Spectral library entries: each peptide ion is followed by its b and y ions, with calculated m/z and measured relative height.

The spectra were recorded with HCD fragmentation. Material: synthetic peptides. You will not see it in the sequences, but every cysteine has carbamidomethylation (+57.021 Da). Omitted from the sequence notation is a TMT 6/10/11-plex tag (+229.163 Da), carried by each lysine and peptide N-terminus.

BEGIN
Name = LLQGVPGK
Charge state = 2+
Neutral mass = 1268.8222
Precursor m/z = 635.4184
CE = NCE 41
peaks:
343.254; 42 <b1>
376.276; 16 <y1>
433.297; 6 <y2>
456.338; 23 <b2>
530.350; 100 <y3>
584.397; 21 <b3>
629.418; 5 <y4>
641.418; 43 <b4>
686.440; 10 <y5>
740.487; 19 <b5>
814.498; 4 <y6>
927.582; 5 <y7>
END

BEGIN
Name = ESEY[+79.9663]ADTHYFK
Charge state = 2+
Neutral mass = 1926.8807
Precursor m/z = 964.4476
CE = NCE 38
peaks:
359.213; 71 <b1>
376.276; 100 <y1>
446.245; 25 <b2>
523.344; 92 <y2>
575.287; 45 <b3>
621.747; 12 <b8++>
686.407; 77 <y3>
785.345; 4 <y10++>
818.317; 23 <b4>
823.466; 39 <y4>
889.354; 14 <b5>
1004.381; 74 <b6>
1039.541; 11 <y6>
1105.429; 13 <b7>
1110.578; 9 <y7>
1242.488; 16 <b8>
1353.608; 6 <y8>
1405.551; 5 <b9>
1482.650; 5 <y9>
1552.620; 5 <b10>
1569.682; 8 <y10>
END

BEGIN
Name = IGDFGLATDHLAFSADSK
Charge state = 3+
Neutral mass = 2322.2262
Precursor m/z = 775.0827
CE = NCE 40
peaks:
343.254; 17 <b1>
376.276; 26 <y1>
400.276; 3 <b2>
463.308; 65 <y2>
515.303; 52 <b3>
578.335; 17 <y3>
628.827; 23 <b10++>
649.372; 17 <y4>
662.371; 13 <b4>
685.369; 4 <b11++>
719.393; 66 <b5>
720.888; 4 <b12++>
736.404; 31 <y5>
832.477; 43 <b6>
883.472; 26 <y6>
903.514; 24 <b7>
954.509; 37 <y7>
1004.561; 13 <b8>
1067.593; 9 <y8>
1119.588; 100 <b9>
1256.647; 3 <b10>
1319.679; 2 <y10>
END

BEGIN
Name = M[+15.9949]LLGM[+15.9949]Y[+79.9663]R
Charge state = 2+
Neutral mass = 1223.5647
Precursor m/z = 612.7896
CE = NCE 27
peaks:
175.119; 42 <y1>
377.206; 70 <b1>
418.149; 9 <y2>
490.290; 50 <b2>
565.184; 6 <y3>
603.374; 100 <b3>
622.206; 86 <y4>
660.395; 10 <b4>
735.290; 39 <y5>
807.431; 16 <b5>
848.374; 33 <y6>
1050.460; 9 <b6>
END

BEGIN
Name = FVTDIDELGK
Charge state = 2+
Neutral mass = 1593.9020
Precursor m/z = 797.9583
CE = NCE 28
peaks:
376.276; 21 <y1>
377.239; 64 <b1>
433.297; 51 <y2>
476.307; 62 <b2>
546.381; 38 <y3>
577.355; 20 <b3>
675.424; 80 <y4>
692.382; 100 <b4>
790.451; 35 <y5>
805.466; 23 <b5>
903.535; 60 <y6>
920.493; 50 <b6>
1018.562; 13 <y7>
1049.535; 16 <b7>
1119.609; 32 <y8>
1162.619; 15 <b8>
1218.678; 22 <y9>
1219.641; 12 <b9>
END